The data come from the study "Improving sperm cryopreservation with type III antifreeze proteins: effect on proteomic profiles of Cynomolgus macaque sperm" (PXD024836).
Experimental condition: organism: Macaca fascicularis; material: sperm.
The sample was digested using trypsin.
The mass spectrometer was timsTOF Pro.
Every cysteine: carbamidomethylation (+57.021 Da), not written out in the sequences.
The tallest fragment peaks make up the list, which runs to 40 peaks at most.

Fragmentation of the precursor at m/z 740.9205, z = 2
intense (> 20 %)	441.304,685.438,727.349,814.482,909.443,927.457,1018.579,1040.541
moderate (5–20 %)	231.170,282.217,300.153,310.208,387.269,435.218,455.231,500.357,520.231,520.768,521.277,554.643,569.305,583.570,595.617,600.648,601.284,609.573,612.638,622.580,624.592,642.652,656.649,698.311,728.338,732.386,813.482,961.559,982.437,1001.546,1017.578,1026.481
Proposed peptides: {"NHYGGVVSLIPLVL": "possible, 40%", "NHYGGVVSLIPIVL": "possible, 40%", "anything else": "unlikely, 20%"}
The I/L forms fit the peaks equally well.
Explained peaks under the best match: b10 = 1040.541; y4 = 441.304; b9 = 927.457; b7 = 727.349; b9-18 = 909.443; b10^2 = 520.768; internal PLV = 310.208; b11^2 = 569.305; b9-18^2 = 455.231; y2 = 231.170